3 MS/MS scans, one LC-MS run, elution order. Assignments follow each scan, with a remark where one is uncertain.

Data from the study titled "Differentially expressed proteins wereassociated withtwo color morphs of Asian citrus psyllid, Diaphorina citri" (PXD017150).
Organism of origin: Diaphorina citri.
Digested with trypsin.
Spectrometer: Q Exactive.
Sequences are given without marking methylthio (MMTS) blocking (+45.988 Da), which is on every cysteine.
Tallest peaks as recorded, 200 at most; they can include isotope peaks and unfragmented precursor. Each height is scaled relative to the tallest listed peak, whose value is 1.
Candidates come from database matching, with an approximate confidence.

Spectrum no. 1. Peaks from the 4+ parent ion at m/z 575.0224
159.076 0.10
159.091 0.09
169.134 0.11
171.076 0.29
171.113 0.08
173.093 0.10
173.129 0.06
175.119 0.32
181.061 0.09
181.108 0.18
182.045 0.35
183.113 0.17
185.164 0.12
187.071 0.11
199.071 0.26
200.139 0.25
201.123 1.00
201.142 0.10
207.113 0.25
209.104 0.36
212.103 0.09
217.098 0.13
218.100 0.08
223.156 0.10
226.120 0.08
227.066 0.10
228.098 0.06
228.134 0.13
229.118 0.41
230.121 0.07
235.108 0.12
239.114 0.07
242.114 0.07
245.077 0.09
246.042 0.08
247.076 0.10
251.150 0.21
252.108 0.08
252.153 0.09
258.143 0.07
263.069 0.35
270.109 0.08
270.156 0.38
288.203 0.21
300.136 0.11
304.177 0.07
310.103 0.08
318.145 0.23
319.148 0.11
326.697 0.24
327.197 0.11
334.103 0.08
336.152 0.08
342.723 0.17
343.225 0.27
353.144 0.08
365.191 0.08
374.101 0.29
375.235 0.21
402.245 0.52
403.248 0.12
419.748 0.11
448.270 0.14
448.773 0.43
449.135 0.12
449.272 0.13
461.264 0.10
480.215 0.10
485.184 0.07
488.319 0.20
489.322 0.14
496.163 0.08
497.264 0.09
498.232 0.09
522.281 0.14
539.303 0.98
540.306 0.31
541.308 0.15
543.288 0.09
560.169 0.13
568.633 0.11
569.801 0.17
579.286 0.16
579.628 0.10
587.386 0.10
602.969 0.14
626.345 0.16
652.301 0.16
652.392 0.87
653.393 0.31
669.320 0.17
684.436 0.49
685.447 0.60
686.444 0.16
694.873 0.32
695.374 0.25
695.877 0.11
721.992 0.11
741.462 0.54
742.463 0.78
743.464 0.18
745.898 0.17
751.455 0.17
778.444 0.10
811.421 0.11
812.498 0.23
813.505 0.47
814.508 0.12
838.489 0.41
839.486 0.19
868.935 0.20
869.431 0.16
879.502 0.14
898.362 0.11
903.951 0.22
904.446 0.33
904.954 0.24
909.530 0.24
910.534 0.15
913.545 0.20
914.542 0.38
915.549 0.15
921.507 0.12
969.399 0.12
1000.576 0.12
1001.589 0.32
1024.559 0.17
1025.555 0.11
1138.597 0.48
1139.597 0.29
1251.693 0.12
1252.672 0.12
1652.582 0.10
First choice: VEDM(+15.99)ADMTHLNDASVLHNLR (prob. 0.85) / VEDMADM(+15.99)THLNDASVLHNLR (prob. 0.15)
Positional isomers that this scan does not fully resolve.
PTMs: oxidation on M4
Calculated monoisotopic mass: 2296.0576 Da
Protein match: Myosin heavy chain, muscle-like isoform X9 (LOC103524328, A0A3Q0JLL7)
Measured neutral mass: 2296.060 Da
Ion assignments for the leading candidate: 175.119 (y1) | 201.123 (a2) | 229.118 (b2) | 230.121 (b2 isotope) | 258.143 (internal-ASV) | 270.156 (y4++) | 288.203 (y2) | 326.697 (y5++) | 327.197 (y5++ isotope) | 365.191 (internal-HLN) | 402.245 (y3) | 403.248 (y3 isotope) | 419.748 (y7++) | 449.135 (internal-DM(+15.99)AD) | 485.184 (internal-DMTH) | 497.264 (y13+++) | 522.281 (y4-NH3) | 539.303 (y4) | 540.306 (y4 isotope) | 541.308 (y4 2nd isotope) | 569.801 (y10++) | 579.286 (y15+++) | 602.969 (y16+++) | 626.345 (y11++) | 652.392 (y5) | 653.393 (y5 isotope) | 694.873 (y12++) | 695.374 (y12++ isotope) | 695.877 (y12++ 2nd isotope) | 751.455 (y6) | 838.489 (y7) | 839.486 (y7 isotope) | 903.951 (y16++) | 904.446 (y16++ isotope) | 904.954 (y16++ 2nd isotope) | 909.530 (y8) | 910.534 (y8 isotope) | 1024.559 (y9) | 1025.555 (y9 isotope) | 1138.597 (y10) | 1139.597 (y10 isotope) | 1251.693 (y11)
Probably mixed in: FSTAGPVLSIR (2+), giving 235.108 (b2) | 375.235 (y3) | 488.319 (y4) | 587.386 (y5) | 684.436 (y6) | 741.462 (y7) | 812.498 (y8) | 913.545 (y9) | 1000.576 (y10)

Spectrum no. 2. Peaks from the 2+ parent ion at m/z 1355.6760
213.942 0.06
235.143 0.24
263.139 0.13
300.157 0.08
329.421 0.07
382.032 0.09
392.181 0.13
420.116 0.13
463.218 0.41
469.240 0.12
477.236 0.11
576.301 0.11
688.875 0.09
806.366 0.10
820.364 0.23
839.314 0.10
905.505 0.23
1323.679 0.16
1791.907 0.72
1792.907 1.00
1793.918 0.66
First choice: YVEAIEDVPSGNICGLVGVDQFLVK (prob. 0.90)
PTMs: only the fixed ones
Calculated monoisotopic mass: 2709.3394 Da
Protein match: Translation elongation factor 2 (LOC103518196, A0A1S3DI48)
Measured neutral mass: 2709.337 Da
Ion assignments: 235.143 (a2) | 263.139 (b2) | 300.157 (internal-VEA) | 392.181 (b3) | 463.218 (b4) | 469.240 (internal-PSGNI) | 576.301 (b5) | 820.364 (b7) | 905.505 (y8) | 1323.679 (y12) | 1791.907 (y17) | 1792.907 (y17 isotope) | 1793.918 (y17 2nd isotope)

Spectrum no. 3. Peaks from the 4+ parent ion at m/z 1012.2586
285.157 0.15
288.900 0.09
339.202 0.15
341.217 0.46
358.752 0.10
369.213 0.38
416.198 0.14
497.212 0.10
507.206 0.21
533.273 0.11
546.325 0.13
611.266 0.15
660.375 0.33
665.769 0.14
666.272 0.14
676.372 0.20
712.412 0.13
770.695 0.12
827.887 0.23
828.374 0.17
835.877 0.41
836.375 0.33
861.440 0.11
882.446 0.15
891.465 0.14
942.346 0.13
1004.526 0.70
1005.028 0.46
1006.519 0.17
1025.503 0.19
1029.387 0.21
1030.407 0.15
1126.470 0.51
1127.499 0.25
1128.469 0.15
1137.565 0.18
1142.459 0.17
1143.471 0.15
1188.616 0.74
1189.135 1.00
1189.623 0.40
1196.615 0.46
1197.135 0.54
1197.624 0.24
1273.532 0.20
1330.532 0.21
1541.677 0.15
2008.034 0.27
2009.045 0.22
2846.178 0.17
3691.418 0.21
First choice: HLDNMSDEAIM(+15.99)GLNLPTGIPFVYELDENLKPVVSMK (prob. 0.80) / HLDNM(+15.99)SDEAIMGLNLPTGIPFVYELDENLKPVVSMK (prob. 0.05)
Positional isomers that this scan does not fully resolve.
Protein match: phosphoglycerate mutase (2,3-diphosphoglycerate-dependent) (LOC113467714, A0A3Q0IUE3)
Measured neutral mass: 4045.005 Da
Ion assignments for the leading candidate: 285.157 (internal-GLN) | 339.202 (y9+++) | 341.217 (internal-LNL) | 369.213 (internal-LPTG) | 507.206 (b9++) | 611.266 (b5) | 660.375 (y6) | 665.769 (b12++) | 666.272 (b12++ isotope) | 835.877 (b15++) | 836.375 (b15++ isotope) | 882.446 (y15++) | 942.346 (b8) | 1004.526 (y17++) | 1005.028 (y17++ isotope) | 1126.470 (b10) | 1188.616 (y21++) | 1273.532 (b11) | 1330.532 (b12) | 2008.034 (y17) | 2009.045 (y17 isotope)